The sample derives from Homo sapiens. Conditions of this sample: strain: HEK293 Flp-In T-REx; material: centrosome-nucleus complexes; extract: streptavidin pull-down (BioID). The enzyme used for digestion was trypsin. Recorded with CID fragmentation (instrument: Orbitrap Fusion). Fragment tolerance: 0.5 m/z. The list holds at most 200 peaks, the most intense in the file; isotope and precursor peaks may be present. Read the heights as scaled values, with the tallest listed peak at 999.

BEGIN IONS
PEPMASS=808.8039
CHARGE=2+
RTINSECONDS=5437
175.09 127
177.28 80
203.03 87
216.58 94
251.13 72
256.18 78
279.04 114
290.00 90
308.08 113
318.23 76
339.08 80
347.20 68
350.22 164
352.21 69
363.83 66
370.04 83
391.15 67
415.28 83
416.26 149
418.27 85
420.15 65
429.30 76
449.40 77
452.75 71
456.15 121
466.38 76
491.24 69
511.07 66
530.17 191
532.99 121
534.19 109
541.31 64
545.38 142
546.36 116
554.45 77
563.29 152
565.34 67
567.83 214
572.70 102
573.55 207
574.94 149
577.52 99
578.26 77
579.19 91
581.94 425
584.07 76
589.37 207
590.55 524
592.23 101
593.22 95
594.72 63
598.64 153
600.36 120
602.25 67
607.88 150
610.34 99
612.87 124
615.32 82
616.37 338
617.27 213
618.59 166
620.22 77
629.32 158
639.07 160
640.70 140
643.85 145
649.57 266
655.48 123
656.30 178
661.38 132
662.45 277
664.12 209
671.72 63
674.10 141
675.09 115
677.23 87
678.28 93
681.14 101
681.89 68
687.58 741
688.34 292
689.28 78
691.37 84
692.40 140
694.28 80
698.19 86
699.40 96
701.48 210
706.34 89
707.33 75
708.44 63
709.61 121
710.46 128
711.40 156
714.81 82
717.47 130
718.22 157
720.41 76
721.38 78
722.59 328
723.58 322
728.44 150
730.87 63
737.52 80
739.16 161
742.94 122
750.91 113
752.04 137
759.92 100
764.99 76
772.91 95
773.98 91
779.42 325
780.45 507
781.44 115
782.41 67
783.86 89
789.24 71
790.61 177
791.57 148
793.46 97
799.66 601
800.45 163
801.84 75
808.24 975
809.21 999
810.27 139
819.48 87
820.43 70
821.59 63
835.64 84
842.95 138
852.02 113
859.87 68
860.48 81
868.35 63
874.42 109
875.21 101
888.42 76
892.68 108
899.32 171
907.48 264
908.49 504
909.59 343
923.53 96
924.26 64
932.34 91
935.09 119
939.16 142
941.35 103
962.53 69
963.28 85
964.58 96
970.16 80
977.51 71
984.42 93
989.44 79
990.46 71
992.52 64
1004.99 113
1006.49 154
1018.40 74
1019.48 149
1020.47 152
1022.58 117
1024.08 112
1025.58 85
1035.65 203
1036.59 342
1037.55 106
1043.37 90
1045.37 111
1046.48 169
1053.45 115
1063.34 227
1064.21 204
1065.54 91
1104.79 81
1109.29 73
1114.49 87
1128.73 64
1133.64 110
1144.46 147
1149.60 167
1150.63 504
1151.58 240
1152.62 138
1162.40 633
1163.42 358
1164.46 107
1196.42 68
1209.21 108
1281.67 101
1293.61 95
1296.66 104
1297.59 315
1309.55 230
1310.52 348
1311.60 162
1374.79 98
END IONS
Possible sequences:
* EC(+57.02)PSDEC(+57.02)GAGVFMAS [0.70]
* something else [0.30]
Neutral mass: 1615.593 Da
Assigned peaks:
b11: 1162.40
precursor-18^2: 799.66
b11 iso1: 1163.42
b12: 1309.55
b10: 1063.34
y9: 899.32
b6: 718.22
b4-18: 456.15
y3: 308.08
b10-18: 1045.37
b2: 290.00